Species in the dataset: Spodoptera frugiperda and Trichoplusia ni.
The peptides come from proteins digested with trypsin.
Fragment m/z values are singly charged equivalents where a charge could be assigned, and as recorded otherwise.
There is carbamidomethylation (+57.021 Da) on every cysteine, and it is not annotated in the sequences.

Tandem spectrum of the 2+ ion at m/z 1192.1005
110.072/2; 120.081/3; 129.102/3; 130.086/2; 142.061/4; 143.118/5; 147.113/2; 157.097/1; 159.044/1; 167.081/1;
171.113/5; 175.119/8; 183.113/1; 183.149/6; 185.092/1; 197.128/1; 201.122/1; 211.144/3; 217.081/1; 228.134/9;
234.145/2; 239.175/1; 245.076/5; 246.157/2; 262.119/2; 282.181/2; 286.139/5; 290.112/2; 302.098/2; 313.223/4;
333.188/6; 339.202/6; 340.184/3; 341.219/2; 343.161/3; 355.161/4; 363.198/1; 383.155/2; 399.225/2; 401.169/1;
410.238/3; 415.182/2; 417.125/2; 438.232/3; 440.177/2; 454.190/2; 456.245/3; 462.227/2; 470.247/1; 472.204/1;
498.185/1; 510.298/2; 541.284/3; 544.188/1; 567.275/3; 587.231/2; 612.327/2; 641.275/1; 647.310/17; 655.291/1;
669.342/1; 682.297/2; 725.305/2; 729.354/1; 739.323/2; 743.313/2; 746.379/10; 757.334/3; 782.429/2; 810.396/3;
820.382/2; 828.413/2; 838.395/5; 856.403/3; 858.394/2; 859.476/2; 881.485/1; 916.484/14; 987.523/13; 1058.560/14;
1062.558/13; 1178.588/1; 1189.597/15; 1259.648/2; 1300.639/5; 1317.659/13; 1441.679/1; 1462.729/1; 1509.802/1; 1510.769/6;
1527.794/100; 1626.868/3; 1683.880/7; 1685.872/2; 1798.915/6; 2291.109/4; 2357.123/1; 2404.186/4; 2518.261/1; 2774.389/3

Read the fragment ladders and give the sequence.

The neutral mass calculated from the precursor m/z 1192.1005 and charge 2+ is 2382.186 Da.

The y series goes from the C-terminus, and its starting value is water plus a proton (19.018):
y1 175.119: +156.101 = R
y2 246.157: +71.038 = A
y3 333.188: +87.031 = S
y4 462.227: +129.039 = E
y6 647.310: +185.083 = possibly A + N, or G + Q (order not shown)
y7 746.379: +99.069 = V
y9 916.484: +170.105 = possibly A + V, or G + L/I (order not shown)
y10 987.523: +71.039 = A
y11 1058.560: +71.037 = A
y12 1189.597: +131.037 = M
y13 1317.659: +128.062 = Q
y15 1527.794: +210.135 = possibly L/I + P (order not shown)
y16 1626.868: +99.074 = V
y17 1683.880: +57.012 = G
y18 1798.915: +115.035 = a gap consistent with D
Step from the last y ion to MH+: 584.28 = a gap, not read here

The b series goes from the N-terminus, and its starting value is a proton (1.007):
b2 171.113: +170.106 = possibly A + V, or G + L/I (order not shown)
b3 228.134: +57.021 = G
b4 341.219: +113.085 = L/I
b5 456.245: +115.026 = D
b ion 757.334: +301.089 = possibly D + W (order not shown)
b ion 856.403: +99.069 = V

From b 456.245, y 1798.915 and the neutral mass: 129.04 = E

What the steps support is (170.106 Da)GLDE(115.035 Da)GV(210.135 Da)QMAA(170.105 Da)V(185.083 Da)ESAR; they leave the rest open. I and L are not distinguished.

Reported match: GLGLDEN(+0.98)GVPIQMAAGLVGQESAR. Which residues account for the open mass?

170.106 Da is GL, whose residues add up to 170.106.
115.035 Da is N(+0.98), whose residues add up to 115.027.
210.135 Da is PI, whose residues add up to 210.137.
170.105 Da is GL, whose residues add up to 170.106.
185.083 Da is GQ, whose residues add up to 185.080.
Peptide mass: 2382.185 Da (calculated).

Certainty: 0.99
Fragment matches:
175.119,y1
246.157,y2
333.188,y3
462.227,y4
647.310,y6
746.379,y7
916.484,y9
987.523,y10
1058.560,y11
1189.597,y12
1317.659,y13
1527.794,y15
1626.868,y16
1683.880,y17
1798.915,y18
171.113,b2
228.134,b3
341.219,b4
456.245,b5
757.334,b8
856.403,b9
729.354,y7-NH3
1300.639,y13-NH3
1510.769,y15-NH3
438.232,b5-H2O
567.275,b6-H2O
739.323,b8-H2O
838.395,b9-H2O
143.118,a2
313.223,a4
828.413,a9
129.102,GV-CO internal
157.097,GV internal
183.149,PI-CO internal
197.128,VP internal
211.144,PI internal
217.081,ES internal
245.076,DE internal
286.139,GLD internal
302.098,EN(+0.98)G internal
339.202,PIQ internal
399.225,LGLD internal
401.169,EN(+0.98)GV internal
415.182,GLDE internal
417.125,DEN(+0.98)G internal
470.247,PIQM internal
541.284,PIQMA internal